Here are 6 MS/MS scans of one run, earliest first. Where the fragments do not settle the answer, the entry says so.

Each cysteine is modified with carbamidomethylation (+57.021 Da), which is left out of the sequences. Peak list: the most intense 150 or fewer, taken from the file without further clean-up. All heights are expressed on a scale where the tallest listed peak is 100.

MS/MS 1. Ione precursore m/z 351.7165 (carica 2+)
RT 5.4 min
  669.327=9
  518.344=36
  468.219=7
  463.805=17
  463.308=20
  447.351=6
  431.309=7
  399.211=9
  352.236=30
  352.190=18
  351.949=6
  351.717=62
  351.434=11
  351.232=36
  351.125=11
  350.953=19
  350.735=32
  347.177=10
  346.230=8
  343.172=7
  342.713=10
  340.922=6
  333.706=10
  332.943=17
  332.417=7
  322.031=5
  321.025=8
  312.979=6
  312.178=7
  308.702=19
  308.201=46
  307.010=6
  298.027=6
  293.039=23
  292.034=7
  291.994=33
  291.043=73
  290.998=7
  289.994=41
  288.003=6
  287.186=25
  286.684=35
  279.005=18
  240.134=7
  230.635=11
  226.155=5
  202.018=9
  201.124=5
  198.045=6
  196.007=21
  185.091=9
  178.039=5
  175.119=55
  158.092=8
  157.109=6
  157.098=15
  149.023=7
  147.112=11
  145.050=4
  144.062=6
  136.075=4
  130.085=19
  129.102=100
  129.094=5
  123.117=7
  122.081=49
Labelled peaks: -
Sequence: unassigned
Neutral mass: 701.418 Da

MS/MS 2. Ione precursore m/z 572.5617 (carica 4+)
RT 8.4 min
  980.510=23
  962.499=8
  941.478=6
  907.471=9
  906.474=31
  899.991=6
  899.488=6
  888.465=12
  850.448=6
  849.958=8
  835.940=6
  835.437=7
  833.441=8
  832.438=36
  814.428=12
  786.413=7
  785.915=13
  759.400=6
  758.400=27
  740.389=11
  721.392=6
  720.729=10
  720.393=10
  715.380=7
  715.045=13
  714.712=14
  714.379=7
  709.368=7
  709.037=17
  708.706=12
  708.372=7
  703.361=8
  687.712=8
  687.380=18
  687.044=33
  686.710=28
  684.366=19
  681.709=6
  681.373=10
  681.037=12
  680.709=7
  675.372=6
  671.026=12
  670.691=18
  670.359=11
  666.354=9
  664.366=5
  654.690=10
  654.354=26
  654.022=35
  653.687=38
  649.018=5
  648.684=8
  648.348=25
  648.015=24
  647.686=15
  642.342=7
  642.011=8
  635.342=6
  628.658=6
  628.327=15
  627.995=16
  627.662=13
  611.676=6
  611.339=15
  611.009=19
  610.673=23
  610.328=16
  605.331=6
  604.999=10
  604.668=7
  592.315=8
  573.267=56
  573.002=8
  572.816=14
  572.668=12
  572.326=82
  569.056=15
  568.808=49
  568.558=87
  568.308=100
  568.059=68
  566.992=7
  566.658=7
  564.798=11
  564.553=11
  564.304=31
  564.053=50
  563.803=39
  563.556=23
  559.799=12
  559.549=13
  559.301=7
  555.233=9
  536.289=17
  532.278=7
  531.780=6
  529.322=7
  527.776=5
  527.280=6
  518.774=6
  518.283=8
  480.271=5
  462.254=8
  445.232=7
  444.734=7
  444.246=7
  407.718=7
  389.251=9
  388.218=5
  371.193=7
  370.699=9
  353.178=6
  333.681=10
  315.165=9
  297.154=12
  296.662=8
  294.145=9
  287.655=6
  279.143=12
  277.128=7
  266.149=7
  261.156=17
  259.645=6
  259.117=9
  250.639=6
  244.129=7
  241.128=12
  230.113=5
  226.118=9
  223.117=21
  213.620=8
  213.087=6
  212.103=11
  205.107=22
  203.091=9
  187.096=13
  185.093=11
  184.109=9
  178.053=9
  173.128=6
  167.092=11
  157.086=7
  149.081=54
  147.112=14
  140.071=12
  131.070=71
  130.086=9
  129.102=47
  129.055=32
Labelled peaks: -
Sequence: unknown
Neutral mass: 2286.218 Da

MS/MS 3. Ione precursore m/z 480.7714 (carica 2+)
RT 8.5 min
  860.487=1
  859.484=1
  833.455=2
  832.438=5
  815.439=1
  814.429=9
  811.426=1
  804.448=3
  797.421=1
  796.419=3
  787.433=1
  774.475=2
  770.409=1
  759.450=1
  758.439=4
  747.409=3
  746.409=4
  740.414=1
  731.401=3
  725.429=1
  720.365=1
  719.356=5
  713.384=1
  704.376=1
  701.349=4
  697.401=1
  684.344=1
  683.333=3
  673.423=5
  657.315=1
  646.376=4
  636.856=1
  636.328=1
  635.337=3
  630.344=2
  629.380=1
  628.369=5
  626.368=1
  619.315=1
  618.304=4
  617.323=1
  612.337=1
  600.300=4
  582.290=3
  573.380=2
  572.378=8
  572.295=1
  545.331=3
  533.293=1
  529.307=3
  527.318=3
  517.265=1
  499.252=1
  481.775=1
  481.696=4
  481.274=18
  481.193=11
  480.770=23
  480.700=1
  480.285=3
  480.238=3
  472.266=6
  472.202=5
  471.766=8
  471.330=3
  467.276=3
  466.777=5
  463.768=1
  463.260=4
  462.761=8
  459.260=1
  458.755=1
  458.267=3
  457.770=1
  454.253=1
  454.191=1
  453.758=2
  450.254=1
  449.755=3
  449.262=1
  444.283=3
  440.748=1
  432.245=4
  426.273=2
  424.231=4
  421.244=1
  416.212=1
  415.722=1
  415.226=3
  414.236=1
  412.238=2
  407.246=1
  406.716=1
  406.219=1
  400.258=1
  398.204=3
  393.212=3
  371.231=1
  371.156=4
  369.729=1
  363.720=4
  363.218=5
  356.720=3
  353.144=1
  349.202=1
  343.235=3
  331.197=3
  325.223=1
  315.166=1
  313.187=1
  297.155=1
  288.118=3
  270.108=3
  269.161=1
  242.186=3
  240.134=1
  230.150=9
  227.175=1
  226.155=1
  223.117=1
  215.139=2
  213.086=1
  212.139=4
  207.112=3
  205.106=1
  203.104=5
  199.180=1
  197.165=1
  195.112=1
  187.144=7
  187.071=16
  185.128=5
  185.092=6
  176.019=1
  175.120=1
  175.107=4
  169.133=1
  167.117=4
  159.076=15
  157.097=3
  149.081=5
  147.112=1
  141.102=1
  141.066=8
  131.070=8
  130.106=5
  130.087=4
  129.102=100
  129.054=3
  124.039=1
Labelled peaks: 129.102 is y1-H2O | 480.770 is precursor²⁺ | 481.274 is precursor²⁺ iso1 | 814.429 is b7 | 471.766 is precursor-H2O²⁺ | 472.266 is precursor-H2O²⁺ iso1 | 719.356 is y6 | 130.106 is y1-H2O iso1 | 832.438 is y7 | 618.304 is y5 | 130.087 is y1-NH3 | 701.349 is b6 | 600.300 is y5-H2O | 796.419 is b7-H2O | 343.235 is b3 | 683.333 is b6-H2O | 242.186 is b2 | 815.439 is b7 iso1 | 481.775 is precursor²⁺ iso2 | 797.421 is b7-H2O iso1 | 720.365 is y6 iso1 | 325.223 is b3-H2O | 147.112 is y1
Sequence: KLTNEDIK (0.70) or none of these (0.30)
Neutral mass: 959.528 Da

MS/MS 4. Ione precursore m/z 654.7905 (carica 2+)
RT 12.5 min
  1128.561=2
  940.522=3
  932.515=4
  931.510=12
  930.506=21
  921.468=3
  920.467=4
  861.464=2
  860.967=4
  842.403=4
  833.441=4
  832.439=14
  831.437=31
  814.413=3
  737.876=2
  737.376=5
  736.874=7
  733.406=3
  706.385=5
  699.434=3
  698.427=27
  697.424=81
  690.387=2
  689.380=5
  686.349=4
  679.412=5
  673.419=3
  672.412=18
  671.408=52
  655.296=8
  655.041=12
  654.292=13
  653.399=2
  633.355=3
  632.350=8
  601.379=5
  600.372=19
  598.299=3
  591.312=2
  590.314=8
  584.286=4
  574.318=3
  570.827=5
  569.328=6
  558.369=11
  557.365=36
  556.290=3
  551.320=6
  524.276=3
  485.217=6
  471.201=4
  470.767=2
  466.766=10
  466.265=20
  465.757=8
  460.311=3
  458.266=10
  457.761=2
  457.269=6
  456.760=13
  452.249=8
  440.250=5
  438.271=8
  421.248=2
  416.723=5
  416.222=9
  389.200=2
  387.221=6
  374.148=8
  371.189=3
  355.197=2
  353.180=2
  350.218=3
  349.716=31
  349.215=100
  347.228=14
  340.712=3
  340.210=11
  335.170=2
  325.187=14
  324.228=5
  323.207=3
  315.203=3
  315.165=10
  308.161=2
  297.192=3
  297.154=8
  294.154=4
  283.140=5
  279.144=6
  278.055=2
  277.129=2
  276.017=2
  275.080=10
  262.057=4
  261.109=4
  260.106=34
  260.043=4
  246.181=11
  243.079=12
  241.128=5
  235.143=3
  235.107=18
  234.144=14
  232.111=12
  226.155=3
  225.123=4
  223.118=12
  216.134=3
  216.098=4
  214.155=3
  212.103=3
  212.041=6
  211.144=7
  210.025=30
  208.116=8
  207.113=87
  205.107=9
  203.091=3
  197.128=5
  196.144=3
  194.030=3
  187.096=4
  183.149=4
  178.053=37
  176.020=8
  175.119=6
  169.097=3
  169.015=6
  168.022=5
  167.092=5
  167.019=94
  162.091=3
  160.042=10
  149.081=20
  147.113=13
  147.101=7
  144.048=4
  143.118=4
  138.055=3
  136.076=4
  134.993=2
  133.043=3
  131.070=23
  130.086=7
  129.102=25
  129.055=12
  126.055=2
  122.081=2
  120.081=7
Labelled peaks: -
Sequence: no reliable match
Neutral mass: 1307.566 Da

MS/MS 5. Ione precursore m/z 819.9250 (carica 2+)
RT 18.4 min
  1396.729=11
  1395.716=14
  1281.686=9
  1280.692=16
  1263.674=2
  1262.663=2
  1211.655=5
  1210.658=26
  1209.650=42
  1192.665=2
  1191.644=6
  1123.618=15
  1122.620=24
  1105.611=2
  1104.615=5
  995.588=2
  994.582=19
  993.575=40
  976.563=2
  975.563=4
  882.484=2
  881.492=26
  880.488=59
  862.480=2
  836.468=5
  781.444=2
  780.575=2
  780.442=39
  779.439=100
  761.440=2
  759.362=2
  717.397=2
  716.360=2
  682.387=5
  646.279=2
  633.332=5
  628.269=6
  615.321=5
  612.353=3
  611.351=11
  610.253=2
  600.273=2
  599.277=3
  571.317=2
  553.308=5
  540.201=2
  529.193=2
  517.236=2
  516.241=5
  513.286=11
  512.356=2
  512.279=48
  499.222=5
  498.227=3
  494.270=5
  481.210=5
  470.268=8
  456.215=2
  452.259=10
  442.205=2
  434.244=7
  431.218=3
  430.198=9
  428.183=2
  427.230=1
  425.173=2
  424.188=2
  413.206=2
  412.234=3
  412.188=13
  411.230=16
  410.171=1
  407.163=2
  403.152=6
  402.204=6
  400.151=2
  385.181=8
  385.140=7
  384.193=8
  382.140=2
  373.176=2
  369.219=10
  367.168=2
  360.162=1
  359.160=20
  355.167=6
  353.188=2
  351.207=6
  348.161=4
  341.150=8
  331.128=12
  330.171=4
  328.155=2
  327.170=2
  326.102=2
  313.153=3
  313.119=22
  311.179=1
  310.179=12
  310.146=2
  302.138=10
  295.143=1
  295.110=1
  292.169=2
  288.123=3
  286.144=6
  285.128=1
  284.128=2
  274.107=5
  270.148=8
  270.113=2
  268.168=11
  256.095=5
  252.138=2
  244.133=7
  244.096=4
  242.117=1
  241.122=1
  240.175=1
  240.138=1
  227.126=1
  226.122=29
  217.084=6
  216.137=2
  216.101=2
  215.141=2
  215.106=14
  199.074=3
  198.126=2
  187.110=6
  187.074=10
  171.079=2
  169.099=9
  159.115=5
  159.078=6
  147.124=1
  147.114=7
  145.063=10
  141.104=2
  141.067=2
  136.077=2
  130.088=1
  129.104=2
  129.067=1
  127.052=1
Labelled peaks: -
Sequence: no peptide assigned
Neutral mass: 1637.835 Da

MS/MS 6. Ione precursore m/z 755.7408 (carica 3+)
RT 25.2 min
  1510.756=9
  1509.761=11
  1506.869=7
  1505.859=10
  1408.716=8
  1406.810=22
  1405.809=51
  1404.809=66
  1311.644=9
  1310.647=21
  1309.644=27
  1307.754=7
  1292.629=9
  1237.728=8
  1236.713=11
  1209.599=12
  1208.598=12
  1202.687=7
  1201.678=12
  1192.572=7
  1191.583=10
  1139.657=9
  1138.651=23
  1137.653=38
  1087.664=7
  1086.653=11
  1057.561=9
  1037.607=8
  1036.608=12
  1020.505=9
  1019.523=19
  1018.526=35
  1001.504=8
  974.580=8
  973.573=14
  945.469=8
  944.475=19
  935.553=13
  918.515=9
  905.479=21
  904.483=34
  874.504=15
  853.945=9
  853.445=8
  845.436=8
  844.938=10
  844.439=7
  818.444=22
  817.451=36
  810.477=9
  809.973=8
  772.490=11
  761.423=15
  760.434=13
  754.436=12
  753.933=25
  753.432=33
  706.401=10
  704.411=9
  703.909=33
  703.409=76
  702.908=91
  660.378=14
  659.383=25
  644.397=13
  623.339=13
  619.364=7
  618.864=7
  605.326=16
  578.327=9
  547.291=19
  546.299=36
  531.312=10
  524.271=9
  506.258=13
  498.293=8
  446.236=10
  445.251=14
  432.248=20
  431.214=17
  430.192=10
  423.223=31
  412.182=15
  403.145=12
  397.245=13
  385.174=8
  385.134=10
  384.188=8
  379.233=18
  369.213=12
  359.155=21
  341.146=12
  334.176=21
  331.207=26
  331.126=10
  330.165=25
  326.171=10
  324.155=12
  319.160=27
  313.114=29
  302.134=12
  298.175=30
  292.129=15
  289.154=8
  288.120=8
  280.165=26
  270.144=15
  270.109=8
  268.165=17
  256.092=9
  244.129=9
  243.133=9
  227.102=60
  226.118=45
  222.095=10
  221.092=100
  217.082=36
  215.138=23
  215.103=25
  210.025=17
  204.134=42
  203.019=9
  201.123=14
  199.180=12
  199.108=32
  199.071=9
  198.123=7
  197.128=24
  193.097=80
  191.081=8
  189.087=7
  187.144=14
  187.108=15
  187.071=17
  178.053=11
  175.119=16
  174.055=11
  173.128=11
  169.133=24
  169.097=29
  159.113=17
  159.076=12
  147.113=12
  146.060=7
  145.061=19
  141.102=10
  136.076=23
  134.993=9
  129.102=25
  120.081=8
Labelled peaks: -
Sequence: no peptide assigned
Neutral mass: 2264.201 Da

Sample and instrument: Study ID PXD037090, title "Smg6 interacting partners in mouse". Origin (species): Mus musculus. The study asks how the NMD endonuclease SMG6 acts in male germ cells and whether it links to the chromatoid body and the piRNA pathway. Testis lysates from adult mice were immunoprecipitated with anti-SMG6, anti-SMG7 or rabbit IgG control, and the bound proteins were identified by mass spectrometry. Experimental condition: material: testis lysate; treatment: immunoprecipitation with anti-SMG7. Peptides were produced with trypsin as the protease. Recorded with HCD fragmentation (instrument: LTQ Orbitrap Elite).